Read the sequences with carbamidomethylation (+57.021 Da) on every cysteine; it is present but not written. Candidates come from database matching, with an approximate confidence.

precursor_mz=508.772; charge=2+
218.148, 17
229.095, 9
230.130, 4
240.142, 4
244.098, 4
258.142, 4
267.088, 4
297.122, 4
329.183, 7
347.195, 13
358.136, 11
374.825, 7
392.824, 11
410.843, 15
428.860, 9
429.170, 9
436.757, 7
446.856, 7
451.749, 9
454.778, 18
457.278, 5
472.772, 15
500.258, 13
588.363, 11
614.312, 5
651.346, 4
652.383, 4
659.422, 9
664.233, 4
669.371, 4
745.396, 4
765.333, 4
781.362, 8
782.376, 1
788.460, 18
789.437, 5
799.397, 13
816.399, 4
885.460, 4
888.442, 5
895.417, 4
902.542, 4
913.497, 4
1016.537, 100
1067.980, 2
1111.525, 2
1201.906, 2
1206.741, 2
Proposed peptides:
#1 NNEALKEAK (prob. 99%)
Modifications: none; Monoisotopic mass: 1015.5298 Da; Backbone bonds with an ion: 6 of 8; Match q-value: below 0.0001; Neutral mass: 1015.529 Da; Order not shown by the fragments: L5-K6, A8-K9
Peak assignments: 1016.537 (p+) | 788.460 (y7+) | 218.148 (y2+) | 347.195 (y3+) | 500.258 (p-NH3++) | 799.397 (b7+) | 358.136 (b3+) | 588.363 (y5+) | 451.749 (y8++) | 659.422 (y6+) | 229.095 (b2+) | 429.170 (b4+) | 329.183 (y3-H2O+) | 457.278 (y4-H2O+) | 885.460 (y8-NH3+) | 782.376 (b7-NH3+)

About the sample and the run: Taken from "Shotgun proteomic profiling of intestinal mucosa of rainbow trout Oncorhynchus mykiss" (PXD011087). The analysed material came from Oncorhynchus mykiss. Experimental condition: material: posterior intestinal mucosa; treatment: Yersinia ruckeri biotype 1 (CSF007-82) bath exposure; time: 3 days post exposure; extract: FASP tryptic digest. Digestion was done with trypsin. The experiment used TripleTOF 5600 as its mass spectrometer.